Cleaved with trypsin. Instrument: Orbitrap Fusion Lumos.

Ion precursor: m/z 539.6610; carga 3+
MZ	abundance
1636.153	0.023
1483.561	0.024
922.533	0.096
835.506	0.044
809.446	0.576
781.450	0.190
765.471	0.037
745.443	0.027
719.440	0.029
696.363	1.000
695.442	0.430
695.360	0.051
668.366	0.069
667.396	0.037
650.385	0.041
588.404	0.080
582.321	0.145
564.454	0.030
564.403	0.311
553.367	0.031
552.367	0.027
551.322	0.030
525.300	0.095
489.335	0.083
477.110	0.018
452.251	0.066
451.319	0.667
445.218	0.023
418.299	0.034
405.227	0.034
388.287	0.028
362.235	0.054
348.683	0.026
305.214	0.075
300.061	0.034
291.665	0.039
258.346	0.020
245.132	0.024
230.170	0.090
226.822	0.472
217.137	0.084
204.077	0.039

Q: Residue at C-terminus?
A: Residue: lysine (K).

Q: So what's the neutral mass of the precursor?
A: Taking the proton mass 1.00728 off the m/z and then multiplying by 3 gives 1615.961 Da.

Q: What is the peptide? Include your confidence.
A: (tmtpro)-GYGNLIMIK(tmtpro) 99%

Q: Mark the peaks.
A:
m/z 696.363: b4+
m/z 451.319: y1+
m/z 809.446: b5+
m/z 695.442: y3+
m/z 564.403: y2+
m/z 781.450: a5+
m/z 582.321: b3+
m/z 922.533: b6+
m/z 525.300: b2+
m/z 217.137: internal IM-CO
m/z 305.214: cleaved tag
m/z 668.366: a4+
m/z 362.235: b1+
m/z 245.132: internal IM

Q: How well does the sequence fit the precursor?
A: Computed m/z 539.6612, giving -0.3 ppm error.